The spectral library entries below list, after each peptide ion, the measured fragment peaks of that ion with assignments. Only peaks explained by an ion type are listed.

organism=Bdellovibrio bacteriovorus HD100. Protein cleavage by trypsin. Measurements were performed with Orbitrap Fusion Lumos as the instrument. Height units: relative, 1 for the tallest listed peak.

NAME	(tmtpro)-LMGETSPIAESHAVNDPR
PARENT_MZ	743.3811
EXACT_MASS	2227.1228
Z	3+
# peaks
110.071=0.059 (imm(H))
175.119=0.098 (y1)
255.145=0.047 (y2-NH3)
272.171=1.000 (y2)
418.299=0.072 (b1)
549.339=0.070 (b2)
606.360=0.036 (b3)
671.345=0.043 (y6)
735.403=0.096 (b4)
770.393=0.058 (b12-H2O²⁺)
779.398=0.064 (b12²⁺)
814.915=0.072 (b13²⁺)
818.439=0.031 (b5-H2O)
836.449=0.060 (b5)
864.451=0.034 (b14²⁺)
895.429=0.047 (y8)
905.472=0.087 (b6-H2O)
923.481=0.200 (b6)
978.985=0.133 (b16²⁺)
1024.478=0.037 (y9)
1095.519=0.055 (y10)
1133.621=0.053 (b8)
1204.656=0.033 (b9)
1305.655=0.040 (y12)
1333.701=0.045 (b10)
1402.719=0.035 (b11-H2O)
1420.732=0.058 (b11)
$$$$
Estimated probability: 99%

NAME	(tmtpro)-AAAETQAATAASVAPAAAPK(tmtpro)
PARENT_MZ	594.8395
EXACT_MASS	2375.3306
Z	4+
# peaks
141.102=0.042 (int. AP-CO)
169.097=0.094 (int. AP)
212.102=0.046 (int. TQ-H2O)
230.113=0.088 (int. TQ)
240.133=0.172 (int. APA)
274.689=0.314 (y2²⁺)
311.170=0.133 (int. APAA)
376.251=0.046 (b1)
447.288=0.136 (b2)
451.319=0.246 (y1)
518.324=0.239 (b3)
548.371=1.000 (y2)
619.412=0.108 (y3)
647.366=0.426 (b4)
690.445=0.068 (y4)
730.403=0.074 (b5-H2O)
748.414=0.128 (b5)
858.538=0.134 (y6)
876.473=0.085 (b6)
947.510=0.076 (b7)
$$$$
Estimated probability: 99%

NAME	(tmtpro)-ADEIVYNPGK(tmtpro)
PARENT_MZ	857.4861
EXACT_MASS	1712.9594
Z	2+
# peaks
305.214=0.131 (intact tag)
376.253=0.168 (b1)
451.321=0.317 (y1)
491.277=0.148 (b2)
605.393=1.000 (y3)
620.321=0.314 (b3)
705.406=0.131 (a4)
719.436=0.284 (y4)
733.403=0.547 (b4)
832.475=0.474 (b5)
848.485=0.113 (prec-H2O²⁺)
848.976=0.141 (prec-NH3²⁺)
882.503=0.217 (y5)
981.568=0.199 (y6)
995.537=0.287 (b6)
1109.576=0.441 (b7)
$$$$
Estimated probability: 99%

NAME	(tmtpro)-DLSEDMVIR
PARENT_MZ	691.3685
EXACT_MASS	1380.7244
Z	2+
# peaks
271.176=0.100 (y2-NH3)
305.214=0.177 (intact tag)
332.109=0.051 (int. SED)
420.240=0.202 (b1)
518.310=1.000 (y4)
533.328=0.083 (b2)
633.339=0.220 (y5)
749.399=0.066 (b4)
849.414=0.078 (y7)
864.425=0.700 (b5)
962.495=0.772 (y8)
995.465=0.342 (b6)
1094.532=0.208 (b7)
$$$$
Estimated probability: 99%